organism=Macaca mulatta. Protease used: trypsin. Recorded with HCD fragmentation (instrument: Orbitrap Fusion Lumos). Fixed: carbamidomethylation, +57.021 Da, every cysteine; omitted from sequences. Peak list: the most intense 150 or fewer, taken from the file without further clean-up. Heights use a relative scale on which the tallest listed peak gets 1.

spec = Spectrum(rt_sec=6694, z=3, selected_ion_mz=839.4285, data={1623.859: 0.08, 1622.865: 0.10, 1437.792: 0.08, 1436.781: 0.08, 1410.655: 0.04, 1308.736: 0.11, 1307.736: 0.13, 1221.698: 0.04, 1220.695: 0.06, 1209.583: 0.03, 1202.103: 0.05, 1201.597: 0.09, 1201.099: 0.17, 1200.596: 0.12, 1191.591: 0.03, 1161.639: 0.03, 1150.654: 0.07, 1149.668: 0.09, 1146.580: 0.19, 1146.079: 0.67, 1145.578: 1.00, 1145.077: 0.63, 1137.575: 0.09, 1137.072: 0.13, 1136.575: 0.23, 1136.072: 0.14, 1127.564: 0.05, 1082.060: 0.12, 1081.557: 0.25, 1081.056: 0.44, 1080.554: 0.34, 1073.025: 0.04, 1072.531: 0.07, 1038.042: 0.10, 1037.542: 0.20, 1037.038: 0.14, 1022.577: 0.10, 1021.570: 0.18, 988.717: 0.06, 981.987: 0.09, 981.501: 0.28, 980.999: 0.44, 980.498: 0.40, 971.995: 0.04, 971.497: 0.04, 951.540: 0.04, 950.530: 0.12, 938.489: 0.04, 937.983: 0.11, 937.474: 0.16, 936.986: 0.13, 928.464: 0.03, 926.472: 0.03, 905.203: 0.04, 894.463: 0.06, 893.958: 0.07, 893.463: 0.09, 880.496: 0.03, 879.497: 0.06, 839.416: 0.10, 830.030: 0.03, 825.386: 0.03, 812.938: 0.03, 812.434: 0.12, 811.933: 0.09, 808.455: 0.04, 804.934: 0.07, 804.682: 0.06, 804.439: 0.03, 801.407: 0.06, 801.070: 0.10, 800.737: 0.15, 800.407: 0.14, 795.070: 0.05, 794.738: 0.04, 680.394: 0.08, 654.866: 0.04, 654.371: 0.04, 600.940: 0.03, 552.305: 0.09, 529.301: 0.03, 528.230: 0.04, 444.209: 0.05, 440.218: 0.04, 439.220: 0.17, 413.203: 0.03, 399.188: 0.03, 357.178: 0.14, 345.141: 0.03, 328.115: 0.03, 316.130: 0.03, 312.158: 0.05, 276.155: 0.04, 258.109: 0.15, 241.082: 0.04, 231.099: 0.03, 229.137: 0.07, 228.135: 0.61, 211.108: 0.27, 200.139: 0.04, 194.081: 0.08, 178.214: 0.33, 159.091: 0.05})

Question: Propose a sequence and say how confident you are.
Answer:
- VQESLSSYWESAKAAAQKLYEK (99%)

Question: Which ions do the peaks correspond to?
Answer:
  1145.578 y20²⁺ isotope
  1146.079 y20²⁺ 2nd isotope
  1145.077 y20²⁺
  228.135 b2
  1081.056 y19²⁺ isotope
  980.999 y17²⁺ isotope
  980.498 y17²⁺
  1080.554 y19²⁺
  981.501 y17²⁺ 2nd isotope
  211.108 b2-NH3
  1081.557 y19²⁺ 2nd isotope
  1136.575 y20-NH3²⁺
  1037.542 y18²⁺ isotope
  1146.580 y20²⁺ 3rd isotope
  1021.570 y9
  1201.099 y21-NH3²⁺ isotope
  439.220 y3
  258.109 int(QE)
  1136.072 y20-H2O²⁺
  1037.038 y18²⁺
  357.178 b3
  1137.072 y20-NH3²⁺ isotope
  1307.736 y12
  936.986 y16²⁺
  1200.596 y21-NH3²⁺
  1082.060 y19²⁺ 3rd isotope
  950.530 y8
  812.434 y14²⁺ isotope
  1308.736 y12 isotope
  1022.577 y9 isotope
  1622.865 y14
  1038.042 y18²⁺ 2nd isotope
  811.933 y14²⁺
  552.305 y4
  1149.668 y10
  1201.597 y21-NH3²⁺ 2nd isotope
  1137.575 y20-NH3²⁺ 2nd isotope
  893.463 y15²⁺
  1623.859 y14 isotope
  1436.781 y13
  1437.792 y13 isotope
  680.394 y5
  893.958 y15²⁺ isotope
  229.137 b2 isotope
  1220.695 y11
  879.497 y7
  894.463 y15²⁺ 2nd isotope
  444.209 b4
  159.091 imm W
  1202.103 y21-NH3²⁺ 3rd isotope
  971.995 y17-H2O²⁺ isotope
  1221.698 y11 isotope
  951.540 y8 isotope
  276.155 y2
  808.455 y6
  200.139 a2
  971.497 y17-H2O²⁺
  654.371 y12²⁺
  928.464 y16-NH3²⁺
  812.938 y14²⁺ 2nd isotope
  316.130 int(WE)
  880.496 y7 isotope
  345.141 int(QES)